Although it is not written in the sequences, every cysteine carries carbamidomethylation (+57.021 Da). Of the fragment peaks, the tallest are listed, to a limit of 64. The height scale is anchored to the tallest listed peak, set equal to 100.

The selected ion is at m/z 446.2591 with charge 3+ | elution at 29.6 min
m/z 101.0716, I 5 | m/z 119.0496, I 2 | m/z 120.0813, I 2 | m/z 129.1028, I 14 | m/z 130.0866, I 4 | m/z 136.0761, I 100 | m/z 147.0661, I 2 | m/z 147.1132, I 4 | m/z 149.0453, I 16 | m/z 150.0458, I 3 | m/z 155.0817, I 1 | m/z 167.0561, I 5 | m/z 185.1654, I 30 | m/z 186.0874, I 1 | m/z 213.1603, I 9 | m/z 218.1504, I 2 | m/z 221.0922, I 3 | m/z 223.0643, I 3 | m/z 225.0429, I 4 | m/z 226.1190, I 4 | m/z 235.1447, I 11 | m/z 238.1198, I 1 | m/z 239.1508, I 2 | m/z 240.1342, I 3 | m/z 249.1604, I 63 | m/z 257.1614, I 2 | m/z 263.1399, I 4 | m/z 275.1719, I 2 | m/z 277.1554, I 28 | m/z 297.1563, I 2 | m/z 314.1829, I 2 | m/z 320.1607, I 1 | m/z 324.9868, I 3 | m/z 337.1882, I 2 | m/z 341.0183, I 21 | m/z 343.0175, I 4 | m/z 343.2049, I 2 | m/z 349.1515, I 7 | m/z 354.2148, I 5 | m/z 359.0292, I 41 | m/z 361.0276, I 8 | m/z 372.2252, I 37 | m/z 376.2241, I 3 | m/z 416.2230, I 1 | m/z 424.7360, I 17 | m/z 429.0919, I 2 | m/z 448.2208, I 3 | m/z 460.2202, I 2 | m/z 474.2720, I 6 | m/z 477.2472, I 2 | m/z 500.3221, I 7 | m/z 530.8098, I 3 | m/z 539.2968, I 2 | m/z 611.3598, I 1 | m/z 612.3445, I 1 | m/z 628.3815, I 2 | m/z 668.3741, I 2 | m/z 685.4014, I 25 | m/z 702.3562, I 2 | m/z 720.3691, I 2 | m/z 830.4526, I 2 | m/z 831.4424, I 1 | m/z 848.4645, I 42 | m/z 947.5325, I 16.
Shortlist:
1) IYIVYGQKPGAK	near certain, 99%
Formula: C64H101N15O16; Theoretical neutral mass: 1335.7551 Da; Error: +0.3 ppm; Matched intensity: 78%; Source protein: Methyltransferase (FUG_LOCUS211505, A0A2H3HCI9); Position in protein: 312-323; Observed mass: 1335.755 Da
Fragment matches: 147.11 [y1]; 218.15 [y2]; 275.17 [y3]; 372.23 [y4]; 500.32 [y5]; 628.38 [y6]; 685.40 [y7]; 343.20 [y7++]; 848.46 [y8]; 424.74 [y8++]; 947.53 [y9]; 474.27 [y9++]; 530.81 [y10++]; 612.34 [y11++]; 277.16 [b2]; 129.10 [y1-H2O]; 130.09 [y1-NH3]; 257.16 [y3-H2O]; 354.21 [y4-H2O]; 668.37 [y7-NH3]; 831.44 [y8-NH3]; 416.22 [y8-NH3++]; 249.16 [a2]; 155.08 [int PG]; 185.17 [int IV-CO]; 186.09 [int GQ]; 213.16 [int IV]; 221.09 [int YG]; 226.12 [int PGA]; 235.14 [int VY-CO]; 263.14 [int VY]; 314.18 [int GQK]; 320.16 [int VYG]; 349.15 [int YGQ]; 376.22 [int YIV]; 448.22 [int VYGQ]; 477.25 [int YGQK]; 101.07 [imm(Q)]; 136.08 [imm(Y)]

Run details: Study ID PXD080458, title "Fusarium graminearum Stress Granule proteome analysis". Sampled organism(s): Fusarium graminearum. Recorded for this sample: extract: stress granule-enriched fraction. Protein cleavage by trypsin. Acquired on Q Exactive.